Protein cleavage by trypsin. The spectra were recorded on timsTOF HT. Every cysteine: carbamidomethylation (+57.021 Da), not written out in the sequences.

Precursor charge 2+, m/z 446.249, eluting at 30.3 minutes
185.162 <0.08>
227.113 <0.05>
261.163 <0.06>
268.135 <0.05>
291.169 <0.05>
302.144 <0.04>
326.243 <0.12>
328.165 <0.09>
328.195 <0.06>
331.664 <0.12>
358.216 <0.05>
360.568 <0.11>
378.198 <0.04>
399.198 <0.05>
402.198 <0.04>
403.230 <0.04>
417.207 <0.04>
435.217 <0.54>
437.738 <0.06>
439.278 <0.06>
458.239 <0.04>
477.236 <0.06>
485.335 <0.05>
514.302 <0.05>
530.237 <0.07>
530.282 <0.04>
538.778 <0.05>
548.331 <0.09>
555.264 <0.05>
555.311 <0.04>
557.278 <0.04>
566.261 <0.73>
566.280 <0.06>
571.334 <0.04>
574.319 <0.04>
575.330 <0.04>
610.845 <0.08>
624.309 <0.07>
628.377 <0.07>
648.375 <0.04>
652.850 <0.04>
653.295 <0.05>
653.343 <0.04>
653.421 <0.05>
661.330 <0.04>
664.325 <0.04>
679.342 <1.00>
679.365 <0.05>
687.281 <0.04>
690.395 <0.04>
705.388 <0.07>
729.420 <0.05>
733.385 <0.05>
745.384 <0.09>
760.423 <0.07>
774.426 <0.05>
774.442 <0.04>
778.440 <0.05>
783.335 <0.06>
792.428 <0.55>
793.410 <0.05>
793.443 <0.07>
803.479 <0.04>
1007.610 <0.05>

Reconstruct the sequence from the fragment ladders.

The neutral mass of the precursor (m/z 446.249, 2+) is 890.483 Da.

Take water plus a proton (19.018) as the start and read the y series from the C-terminus:
y? 291.169: +272.151 = an unread stretch
y? 378.198: +87.029 = S
y? 435.217: +57.019 = G
y? 566.261: +131.044 = M
y? 679.342: +113.081 = L/I
y? 792.428: +113.086 = L/I
End of the y ladder to MH+: 99.06 = V

Here is the b series, read from the N-terminus and starting from a proton (1.007):
b? 326.243: +325.236 = an unread stretch
b? 514.302: +188.059 = a mass that would fit G + M
b? 745.384: +231.082 = a mass that would fit A + C(+57.02)
Remaining mass between the last b ion and MH+ - H2O: 128.10 = K

The complement of y 291.169 lies 144.05 from b 745.384: a mass that would fit G + S

Putting the steps together: VLLMGS[144.05 Da]K. This is not a full sequence. Any L could be I.

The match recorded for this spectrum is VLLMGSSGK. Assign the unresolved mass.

SG accounts for the 144.05 gap (calc. 144.053).
Calculated mass 890.490 Da; observed 890.483 Da.

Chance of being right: 99%
Peaks accounted for: 291.169 (y3); 378.198 (y4); 435.217 (y5); 566.261 (y6); 679.342 (y7); 792.428 (y8); 326.243 (b3); 514.302 (b5); 745.384 (b8); 417.207 (y5-H2O); 661.330 (y7-H2O); 331.664 (y7-NH3 2+); 774.426 (y8-H2O); 439.278 (b4-H2O); 185.162 (a2); 437.738 (precursor-NH3 2+); 358.216 (LLM internal)